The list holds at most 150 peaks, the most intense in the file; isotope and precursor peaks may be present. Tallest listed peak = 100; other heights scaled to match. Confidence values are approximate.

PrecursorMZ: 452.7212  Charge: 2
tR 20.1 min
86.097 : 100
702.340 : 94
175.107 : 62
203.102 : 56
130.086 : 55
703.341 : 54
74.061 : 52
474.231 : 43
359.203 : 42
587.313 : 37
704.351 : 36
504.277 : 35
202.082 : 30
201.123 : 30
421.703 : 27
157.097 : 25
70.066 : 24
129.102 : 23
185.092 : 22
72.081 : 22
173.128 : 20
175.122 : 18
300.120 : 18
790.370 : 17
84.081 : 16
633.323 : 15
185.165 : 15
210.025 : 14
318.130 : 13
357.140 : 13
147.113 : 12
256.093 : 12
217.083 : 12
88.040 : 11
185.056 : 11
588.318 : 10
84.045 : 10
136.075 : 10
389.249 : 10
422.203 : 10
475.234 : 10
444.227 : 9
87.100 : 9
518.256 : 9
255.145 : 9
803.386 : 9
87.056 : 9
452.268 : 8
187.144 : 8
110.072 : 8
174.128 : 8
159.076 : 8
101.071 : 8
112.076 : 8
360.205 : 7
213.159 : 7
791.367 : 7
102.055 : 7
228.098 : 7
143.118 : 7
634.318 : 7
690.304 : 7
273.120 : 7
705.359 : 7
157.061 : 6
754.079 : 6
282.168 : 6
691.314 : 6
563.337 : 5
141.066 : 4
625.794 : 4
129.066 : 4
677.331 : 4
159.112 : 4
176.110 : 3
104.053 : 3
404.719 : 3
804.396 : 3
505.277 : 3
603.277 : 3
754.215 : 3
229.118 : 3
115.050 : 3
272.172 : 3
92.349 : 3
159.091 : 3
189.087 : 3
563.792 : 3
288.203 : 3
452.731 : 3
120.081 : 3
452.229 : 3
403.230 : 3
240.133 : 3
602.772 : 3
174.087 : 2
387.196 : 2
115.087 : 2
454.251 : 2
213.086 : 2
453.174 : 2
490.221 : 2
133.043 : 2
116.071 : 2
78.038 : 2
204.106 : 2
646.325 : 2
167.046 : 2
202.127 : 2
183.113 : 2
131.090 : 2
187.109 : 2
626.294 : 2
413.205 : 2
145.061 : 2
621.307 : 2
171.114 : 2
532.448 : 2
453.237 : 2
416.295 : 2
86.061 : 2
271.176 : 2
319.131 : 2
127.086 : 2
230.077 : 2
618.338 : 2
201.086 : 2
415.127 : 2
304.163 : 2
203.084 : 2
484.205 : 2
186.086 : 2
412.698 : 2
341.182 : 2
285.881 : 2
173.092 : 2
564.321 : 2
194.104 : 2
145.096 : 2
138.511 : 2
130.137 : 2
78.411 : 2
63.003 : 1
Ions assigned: 304.163 y(2) +ER | 403.230 y(3) +V | 518.256 y(4) +D | 702.340 y(6) +PS | 803.386 y(7) +T | 203.102 b(2) +TT | 185.092 b(2)-H2O | 484.205 b(5)-H2O | 74.061 a(1) | 175.107 a(2) | 300.120 PSD internal | 70.066 immonium P | 72.081 immonium V | 84.045 immonium E-H2O | 88.040 immonium D | 102.055 immonium E | 176.110 a(2) iso1 | 204.106 b(2) iso1 | 703.341 y(6) iso1 | 704.351 y(6) iso2 | 705.359 y(6) iso3 | 804.396 y(7) iso1
Leading candidate: TTPSDVER, fairly high
Error: -2.1 ppm | Backbone bonds with an ion: 5 of 7 | Species: Homo sapiens | Stretches of unproven order: P3-S4, E7-R8
Likely co-fragmented peptide: SNAEDTLR/2 at m/z 453.22, with 202.082 b(2) | 273.120 b(3) | 288.203 y(2) | 389.249 y(3) | 504.277 y(4) | 633.323 y(5)

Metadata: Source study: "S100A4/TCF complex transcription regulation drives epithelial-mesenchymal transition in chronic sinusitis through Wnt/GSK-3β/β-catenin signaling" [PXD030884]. The sample comes from Homo sapiens. Recorded for this sample: material: nasal mucosa tissue; clinical group: chronic rhinosinusitis. The peptides result from digestion with trypsin. The spectra come from Q Exactive HF, and fragmentation was by HCD.